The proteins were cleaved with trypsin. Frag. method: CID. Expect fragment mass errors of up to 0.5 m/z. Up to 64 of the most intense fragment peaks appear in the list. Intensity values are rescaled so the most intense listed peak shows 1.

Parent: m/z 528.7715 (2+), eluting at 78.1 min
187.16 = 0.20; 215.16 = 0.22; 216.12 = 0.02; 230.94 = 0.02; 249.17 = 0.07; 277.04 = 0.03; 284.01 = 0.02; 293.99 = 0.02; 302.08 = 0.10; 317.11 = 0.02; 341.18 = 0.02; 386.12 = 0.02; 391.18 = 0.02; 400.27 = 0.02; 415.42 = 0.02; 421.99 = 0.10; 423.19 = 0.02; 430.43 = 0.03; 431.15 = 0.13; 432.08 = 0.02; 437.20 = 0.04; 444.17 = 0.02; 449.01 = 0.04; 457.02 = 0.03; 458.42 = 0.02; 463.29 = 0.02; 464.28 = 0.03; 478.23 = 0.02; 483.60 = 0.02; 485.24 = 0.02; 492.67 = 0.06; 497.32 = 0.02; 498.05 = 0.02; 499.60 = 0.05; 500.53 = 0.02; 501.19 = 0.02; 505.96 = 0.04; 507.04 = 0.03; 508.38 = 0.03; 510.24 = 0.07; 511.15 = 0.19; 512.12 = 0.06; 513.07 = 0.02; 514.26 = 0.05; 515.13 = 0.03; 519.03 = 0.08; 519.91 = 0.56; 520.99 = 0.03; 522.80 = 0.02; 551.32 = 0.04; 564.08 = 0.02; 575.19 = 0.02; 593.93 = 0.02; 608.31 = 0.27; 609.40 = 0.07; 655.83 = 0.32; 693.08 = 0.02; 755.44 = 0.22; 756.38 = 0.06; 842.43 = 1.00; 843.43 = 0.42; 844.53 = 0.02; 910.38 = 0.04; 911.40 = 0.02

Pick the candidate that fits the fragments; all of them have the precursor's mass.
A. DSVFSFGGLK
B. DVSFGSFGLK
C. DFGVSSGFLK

Option B. Counting the matched b and y ions gives 7 for A, 12 for B and 4 for C.

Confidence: 0.99
Peak labels: 187.16 = a2 | 215.16 = b2 | 302.08 = b3 | 421.99 = y8++ | 431.15 = b4-H2O | 432.08 = b4-H2O iso1 | 464.28 = y4 | 519.91 = prec-H2O++ | 551.32 = y5 | 608.31 = y6 | 609.40 = y6 iso1 | 755.44 = y7 | 756.38 = y7 iso1 | 842.43 = y8 | 843.43 = y8 iso1 | 910.38 = b9 | 911.40 = b9 iso1